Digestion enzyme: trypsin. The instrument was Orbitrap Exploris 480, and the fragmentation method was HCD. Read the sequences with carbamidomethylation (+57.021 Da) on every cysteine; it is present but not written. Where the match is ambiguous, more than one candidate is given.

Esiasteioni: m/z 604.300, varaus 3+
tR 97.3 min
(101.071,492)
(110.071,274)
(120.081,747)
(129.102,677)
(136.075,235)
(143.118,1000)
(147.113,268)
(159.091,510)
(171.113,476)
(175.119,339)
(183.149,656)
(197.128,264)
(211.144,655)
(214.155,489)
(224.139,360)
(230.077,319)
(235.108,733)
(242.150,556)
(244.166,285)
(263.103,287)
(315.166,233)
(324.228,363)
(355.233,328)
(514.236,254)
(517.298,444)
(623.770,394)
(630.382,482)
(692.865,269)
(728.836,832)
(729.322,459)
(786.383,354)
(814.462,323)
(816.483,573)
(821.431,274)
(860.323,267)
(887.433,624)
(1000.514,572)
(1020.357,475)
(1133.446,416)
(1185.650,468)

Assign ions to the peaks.
ion	m/z
y1	175.119
y4	514.236
y7	860.323
y8	1020.357
y9	1133.446
y10++	623.770
y12++	728.836
b2	242.150
b3	355.233
b2-H2O	224.139
a1	101.071
a2	214.155
int LLP	324.228
imm(H)	110.071

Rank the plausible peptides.
QLLPIILCCADHSDR, confident